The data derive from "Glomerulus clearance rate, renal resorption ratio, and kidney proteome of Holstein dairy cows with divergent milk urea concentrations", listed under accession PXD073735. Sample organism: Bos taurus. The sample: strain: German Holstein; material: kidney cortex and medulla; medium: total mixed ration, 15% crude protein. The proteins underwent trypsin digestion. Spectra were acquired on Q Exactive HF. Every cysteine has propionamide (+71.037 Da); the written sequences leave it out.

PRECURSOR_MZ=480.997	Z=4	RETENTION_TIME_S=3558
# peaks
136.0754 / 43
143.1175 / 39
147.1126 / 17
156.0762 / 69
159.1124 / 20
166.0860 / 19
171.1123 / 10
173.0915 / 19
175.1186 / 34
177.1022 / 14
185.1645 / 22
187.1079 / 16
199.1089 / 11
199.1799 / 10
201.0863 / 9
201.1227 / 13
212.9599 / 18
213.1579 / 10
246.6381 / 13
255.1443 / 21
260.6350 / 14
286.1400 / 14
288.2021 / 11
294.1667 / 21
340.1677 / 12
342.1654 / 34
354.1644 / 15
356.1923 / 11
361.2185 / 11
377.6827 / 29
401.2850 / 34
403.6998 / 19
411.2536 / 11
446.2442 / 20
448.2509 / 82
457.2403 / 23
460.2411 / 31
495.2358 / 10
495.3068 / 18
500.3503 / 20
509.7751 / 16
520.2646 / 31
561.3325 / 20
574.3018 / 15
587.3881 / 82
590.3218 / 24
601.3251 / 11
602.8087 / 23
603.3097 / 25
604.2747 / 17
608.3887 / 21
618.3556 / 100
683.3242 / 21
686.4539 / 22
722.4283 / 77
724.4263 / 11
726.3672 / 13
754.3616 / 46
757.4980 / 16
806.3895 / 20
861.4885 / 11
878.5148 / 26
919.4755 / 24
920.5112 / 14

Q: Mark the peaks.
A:
156.0762,y1
255.1443,y2
356.1923,y3
457.2403,y4
604.2747,y5
213.1579,b2
806.3895,b7
403.6998,b7^2+
919.4755,b8
460.2411,b8^2+
509.7751,b9^2+
574.3018,b10^2+
602.8087,b11^2+
185.1645,a2
286.1400,internal-VEG
603.3097,b11^2+ iso1

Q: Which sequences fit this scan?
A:
1. VIHDHFGIVEGLM(ox)TTVH, probability 99%

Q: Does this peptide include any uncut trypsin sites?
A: Count: 0.

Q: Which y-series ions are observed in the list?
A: y1, y2, y3, y4 and y5.

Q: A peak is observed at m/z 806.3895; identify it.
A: Assignment for m/z 806.3895: b7, i.e. the first 7 residues (VIHDHFG), charge 1+.

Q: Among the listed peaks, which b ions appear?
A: b2, b7, b8, b9, b10 and b11.